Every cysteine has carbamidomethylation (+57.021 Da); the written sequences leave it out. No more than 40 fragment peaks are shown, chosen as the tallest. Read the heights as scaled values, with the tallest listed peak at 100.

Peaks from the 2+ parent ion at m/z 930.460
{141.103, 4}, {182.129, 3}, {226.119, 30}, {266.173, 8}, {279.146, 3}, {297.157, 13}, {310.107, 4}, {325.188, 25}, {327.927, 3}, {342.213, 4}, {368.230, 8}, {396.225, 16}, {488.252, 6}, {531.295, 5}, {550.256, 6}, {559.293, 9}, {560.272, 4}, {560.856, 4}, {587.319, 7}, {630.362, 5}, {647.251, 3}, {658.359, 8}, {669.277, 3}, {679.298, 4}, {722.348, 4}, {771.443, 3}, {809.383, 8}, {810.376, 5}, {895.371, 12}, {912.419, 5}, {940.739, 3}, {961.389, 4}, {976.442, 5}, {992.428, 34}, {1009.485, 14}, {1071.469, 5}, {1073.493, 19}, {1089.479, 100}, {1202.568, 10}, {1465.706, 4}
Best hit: APQVYVLPPP(+15.99)EEEM(+15.99)TK
Estimated confidence: unlikely
Other possibilities: none
What each peak is: y9 (1089.479), y8 (992.428), int PQ (226.119), int PQV (325.188), b4 (396.225), b3 (297.157), y7 (895.371), y10 (1202.568), b5 (559.293), a4 (368.230), b6 (658.359), int PQVYV (587.319), int PQVY (488.252), a6 (630.362), a5 (531.295), y9-H2O (1071.469), a2 (141.103), b7 (771.443), b3-H2O (279.146)

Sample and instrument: Cleaved with trypsin. Spectra were recorded on Q Exactive HF using HCD fragmentation.